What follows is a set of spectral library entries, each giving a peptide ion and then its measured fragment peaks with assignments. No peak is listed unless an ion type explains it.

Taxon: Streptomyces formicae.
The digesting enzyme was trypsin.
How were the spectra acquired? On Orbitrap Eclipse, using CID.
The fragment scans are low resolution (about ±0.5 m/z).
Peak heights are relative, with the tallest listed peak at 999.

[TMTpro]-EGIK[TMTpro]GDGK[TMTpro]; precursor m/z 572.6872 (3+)
605.00;999 b6++
508.36;408 y2
641.92;145 y7++
518.87;113 b4++
566.72;104 prec-H2O+++
434.20;96 b1
556.78;74 y5++
680.40;72 y4
604.35;68 b3
509.31;60 y2 13C
623.40;27 y3
451.30;26 y1
681.36;22 y4 13C
1208.70;20 b6
Confidence: high